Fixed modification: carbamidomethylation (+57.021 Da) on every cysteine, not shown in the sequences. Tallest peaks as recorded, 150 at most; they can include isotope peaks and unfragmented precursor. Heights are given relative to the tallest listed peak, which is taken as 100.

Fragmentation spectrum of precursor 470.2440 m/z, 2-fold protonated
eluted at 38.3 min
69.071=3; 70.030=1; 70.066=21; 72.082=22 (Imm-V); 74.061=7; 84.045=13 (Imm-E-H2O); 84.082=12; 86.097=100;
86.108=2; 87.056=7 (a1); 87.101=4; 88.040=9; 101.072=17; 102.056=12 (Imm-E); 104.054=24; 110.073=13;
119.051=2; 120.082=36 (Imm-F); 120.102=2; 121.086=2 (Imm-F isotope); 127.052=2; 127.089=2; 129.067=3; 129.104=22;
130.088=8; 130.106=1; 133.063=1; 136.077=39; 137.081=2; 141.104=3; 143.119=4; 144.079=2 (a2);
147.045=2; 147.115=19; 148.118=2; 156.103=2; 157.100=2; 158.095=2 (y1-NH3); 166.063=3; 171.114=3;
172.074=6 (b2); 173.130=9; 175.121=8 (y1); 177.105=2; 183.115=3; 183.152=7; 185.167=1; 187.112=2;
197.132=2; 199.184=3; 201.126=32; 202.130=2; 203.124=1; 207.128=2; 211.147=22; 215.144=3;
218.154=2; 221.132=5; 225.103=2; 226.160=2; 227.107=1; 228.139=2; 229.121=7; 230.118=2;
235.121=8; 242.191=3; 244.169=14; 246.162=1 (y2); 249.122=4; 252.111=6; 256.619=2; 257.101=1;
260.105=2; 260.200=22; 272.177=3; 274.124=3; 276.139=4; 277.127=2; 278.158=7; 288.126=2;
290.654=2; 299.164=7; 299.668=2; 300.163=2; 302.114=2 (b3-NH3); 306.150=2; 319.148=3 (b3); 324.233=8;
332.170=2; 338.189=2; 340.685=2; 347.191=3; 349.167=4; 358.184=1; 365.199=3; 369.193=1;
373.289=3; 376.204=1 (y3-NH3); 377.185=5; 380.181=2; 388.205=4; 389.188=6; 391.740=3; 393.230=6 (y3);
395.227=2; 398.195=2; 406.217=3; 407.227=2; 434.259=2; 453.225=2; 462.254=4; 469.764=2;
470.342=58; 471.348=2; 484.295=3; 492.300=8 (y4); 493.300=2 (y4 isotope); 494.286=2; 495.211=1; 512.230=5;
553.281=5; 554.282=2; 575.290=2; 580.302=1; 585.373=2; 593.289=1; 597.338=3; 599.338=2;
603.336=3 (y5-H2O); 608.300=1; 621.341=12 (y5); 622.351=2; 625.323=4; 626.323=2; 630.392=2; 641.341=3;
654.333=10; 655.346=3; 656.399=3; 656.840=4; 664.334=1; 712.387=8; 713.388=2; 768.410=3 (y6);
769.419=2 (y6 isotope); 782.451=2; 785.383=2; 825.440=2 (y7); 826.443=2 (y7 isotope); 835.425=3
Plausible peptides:
1) NGFEVFAR [90%]
Theoretical neutral mass: 938.4610 Da
Error: +13.2 ppm
Explained intensity: 17%
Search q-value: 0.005
Protein's organism: Homo sapiens
Observed mass: 938.473 Da
Order not shown by the fragments: none

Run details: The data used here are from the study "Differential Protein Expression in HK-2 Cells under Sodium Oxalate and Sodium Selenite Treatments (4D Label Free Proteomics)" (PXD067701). The sample is from Homo sapiens. Sample conditions: strain: HK-2; material: cells. The peptides result from digestion with trypsin. The instrument was Q Exactive, and the fragmentation method was HCD.